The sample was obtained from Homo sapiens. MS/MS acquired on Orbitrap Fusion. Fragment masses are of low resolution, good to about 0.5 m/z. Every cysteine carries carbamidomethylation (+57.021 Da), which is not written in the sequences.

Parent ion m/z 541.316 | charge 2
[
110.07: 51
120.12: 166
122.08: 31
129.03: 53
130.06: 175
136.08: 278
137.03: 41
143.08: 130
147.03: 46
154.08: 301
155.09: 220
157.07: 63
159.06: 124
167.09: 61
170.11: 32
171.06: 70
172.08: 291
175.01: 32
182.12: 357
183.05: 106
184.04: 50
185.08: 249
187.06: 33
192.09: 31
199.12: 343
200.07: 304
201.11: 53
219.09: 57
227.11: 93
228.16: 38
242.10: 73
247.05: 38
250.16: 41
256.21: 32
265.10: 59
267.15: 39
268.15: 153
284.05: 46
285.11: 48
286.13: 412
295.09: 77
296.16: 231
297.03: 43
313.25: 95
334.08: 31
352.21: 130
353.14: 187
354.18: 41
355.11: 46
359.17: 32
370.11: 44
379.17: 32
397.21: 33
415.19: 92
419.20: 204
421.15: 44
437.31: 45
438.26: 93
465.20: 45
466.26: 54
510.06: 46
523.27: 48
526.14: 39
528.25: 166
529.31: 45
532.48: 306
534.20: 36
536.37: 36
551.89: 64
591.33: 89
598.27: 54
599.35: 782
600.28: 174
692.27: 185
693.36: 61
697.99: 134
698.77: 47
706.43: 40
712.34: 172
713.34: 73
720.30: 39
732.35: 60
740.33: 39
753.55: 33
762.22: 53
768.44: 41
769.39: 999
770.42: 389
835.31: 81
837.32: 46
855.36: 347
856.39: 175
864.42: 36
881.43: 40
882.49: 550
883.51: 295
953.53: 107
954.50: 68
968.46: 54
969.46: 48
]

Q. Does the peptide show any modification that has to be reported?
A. Reportable modification: yes; a heavy SILAC label on R10.

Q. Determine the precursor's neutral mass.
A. 1080.617 Da, found by subtracting 1.00728 from the m/z and multiplying the difference by 2.

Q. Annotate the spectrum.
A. 769.39 is y7, 599.35 is y5, 882.49 is y8, 286.13 is y2, 770.42 is y7 M+1, 182.12 is b2-18, 532.48 is prec-18^2, 883.51 is y8 M+1, 172.08 is a2, 185.08 is y1, 296.16 is b3-17, 353.14 is b4-17, 600.28 is y5 M+1, 712.34 is y6, 528.25 is y4, 268.15 is y2-18, 352.21 is b4-18, 953.53 is y9, 313.25 is b3, 415.19 is y3, 295.09 is b3-18, 713.34 is y6 M+1, 954.50 is y9 M+1, 167.09 is y1-18, 466.26 is b5-17, 285.11 is a3, 465.20 is b5-18, 529.31 is y4 M+1, 370.11 is b4, 354.18 is b4-17 M+1, 768.44 is a8, 536.37 is b6-18, 397.21 is y3-18

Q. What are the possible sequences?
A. QAIGIALETR(+10), 99%

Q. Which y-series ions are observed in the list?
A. y1, y2, y3, y4, y5, y6, y7, y8 and y9.

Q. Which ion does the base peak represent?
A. Peak m/z 769.39 -> y7: the last 7 residues (GIALETR), charge 1+.

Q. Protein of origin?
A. 26S proteasome non-ATPase regulatory subunit 1 (PSMD1, Q99460), residues 149 to 158.

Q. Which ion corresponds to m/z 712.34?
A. m/z 712.34 is y6: the last 6 residues (IALETR), charge 1+.